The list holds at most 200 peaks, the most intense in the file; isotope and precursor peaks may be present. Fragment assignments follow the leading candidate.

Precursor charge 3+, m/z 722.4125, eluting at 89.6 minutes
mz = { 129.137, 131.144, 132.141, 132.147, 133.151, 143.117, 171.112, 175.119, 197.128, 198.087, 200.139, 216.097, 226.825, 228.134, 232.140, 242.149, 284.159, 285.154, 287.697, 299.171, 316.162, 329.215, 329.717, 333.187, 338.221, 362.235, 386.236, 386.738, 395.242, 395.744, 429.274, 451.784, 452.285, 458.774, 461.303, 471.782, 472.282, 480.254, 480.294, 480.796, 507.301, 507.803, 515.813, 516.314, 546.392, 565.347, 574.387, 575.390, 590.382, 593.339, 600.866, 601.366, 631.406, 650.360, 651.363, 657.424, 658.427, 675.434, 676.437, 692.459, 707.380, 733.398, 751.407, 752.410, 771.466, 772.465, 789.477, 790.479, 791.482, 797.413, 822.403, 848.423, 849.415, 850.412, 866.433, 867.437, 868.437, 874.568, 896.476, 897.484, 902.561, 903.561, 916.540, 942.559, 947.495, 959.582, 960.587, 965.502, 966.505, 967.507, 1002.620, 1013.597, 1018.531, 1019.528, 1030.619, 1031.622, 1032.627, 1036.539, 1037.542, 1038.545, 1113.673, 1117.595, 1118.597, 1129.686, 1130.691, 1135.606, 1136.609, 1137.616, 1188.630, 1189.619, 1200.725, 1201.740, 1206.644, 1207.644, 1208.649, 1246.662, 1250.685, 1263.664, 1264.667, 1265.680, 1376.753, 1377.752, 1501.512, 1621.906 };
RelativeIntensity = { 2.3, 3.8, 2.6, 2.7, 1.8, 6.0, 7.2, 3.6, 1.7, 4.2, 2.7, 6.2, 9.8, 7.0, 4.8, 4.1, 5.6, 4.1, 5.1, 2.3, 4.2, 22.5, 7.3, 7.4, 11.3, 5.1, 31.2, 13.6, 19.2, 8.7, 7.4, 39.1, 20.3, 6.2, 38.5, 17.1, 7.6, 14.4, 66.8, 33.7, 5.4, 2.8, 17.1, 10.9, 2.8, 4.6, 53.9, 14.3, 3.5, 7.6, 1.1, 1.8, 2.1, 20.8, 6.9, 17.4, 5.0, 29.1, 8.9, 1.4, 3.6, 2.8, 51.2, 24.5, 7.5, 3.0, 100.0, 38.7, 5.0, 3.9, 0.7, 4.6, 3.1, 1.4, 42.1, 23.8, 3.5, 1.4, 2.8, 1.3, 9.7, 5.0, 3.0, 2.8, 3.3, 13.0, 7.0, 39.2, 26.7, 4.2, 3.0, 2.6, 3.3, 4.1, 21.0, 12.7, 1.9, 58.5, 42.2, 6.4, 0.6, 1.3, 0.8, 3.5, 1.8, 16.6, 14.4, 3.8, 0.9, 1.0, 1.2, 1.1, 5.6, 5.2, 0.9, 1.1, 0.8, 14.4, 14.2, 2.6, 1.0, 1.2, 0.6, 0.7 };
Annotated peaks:
175.119: y1 +R
232.140: y2 +G
333.187: y3 +T
480.254: y4 +F
593.339: y5 +I
650.360: y6 +G
751.407: y7 +T
866.433: y8 +D
965.502: y9 +V
1036.539: y10 +A
1135.606: y11 +V
1206.644: y12 +A
1263.664: y13 +G
1376.753: y14 +L
362.235: b1 +[+304.2071]-G
461.303: b2 +V
574.387: b3 +L
675.434: b4 +T
789.477: b5 +N
902.561: b6 +L
959.582: b7 +G
1030.619: b8 +A
1129.686: b9 +V
1200.725: b10 +A
316.162: y3-NH3
733.398: y7-H2O
848.423: y8-H2O
849.415: y8-NH3
947.495: y9-H2O
1018.531: y10-H2O
1117.595: y11-H2O
1188.630: y12-H2O
1189.619: y12-NH3
657.424: b4-H2O
771.466: b5-H2O
942.559: b7-NH3
1013.597: b8-NH3
546.392: a3
874.568: a6
1002.620: a8
143.117: int. LG-CO
171.112: int. LG
198.087: int. TN-H2O
200.139: int. NL-CO
216.097: int. TN
228.134: int. NL
242.149: int. LGA
285.154: int. NLG
299.171: int. GAVA
129.137: reporter ion
131.144: reporter ion
132.141: reporter ion
132.147: reporter ion
133.151: reporter ion
575.390: b3 isotope
651.363: y6 isotope
658.427: b4-H2O isotope
676.437: b4 isotope
752.410: y7 isotope
772.465: b5-H2O isotope
790.479: b5 isotope
791.482: b5 2nd isotope
850.412: y8-NH3 isotope
867.437: y8 isotope
868.437: y8 2nd isotope
903.561: b6 isotope
960.587: b7 isotope
966.505: y9 isotope
967.507: y9 2nd isotope
1019.528: y10-H2O isotope
1031.622: b8 isotope
1032.627: b8 2nd isotope
1037.542: y10 isotope
1038.545: y10 2nd isotope
1118.597: y11-H2O isotope
1130.691: b9 isotope
1136.609: y11 isotope
1137.616: y11 2nd isotope
1207.644: y12 isotope
1208.649: y12 2nd isotope
1264.667: y13 isotope
1265.680: y13 2nd isotope
1377.752: y14 isotope
Proposed peptide: [+304.2071]-GVLTNLGAVAVDTGIFTGR
Confidence: 99%
PTMs: a TMTpro tag on the N-terminus; Formula: C90[13C]7H162N24[15N]2O29; Theoretical neutral mass: 2164.2177 Da; Matched intensity: 71%; Bond coverage: 18 of 18; Observed mass: 2164.216 Da; Order not shown by the fragments: none

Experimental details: The protein sample was treated with trypsin for digestion. Spectra were acquired on Orbitrap Fusion Lumos.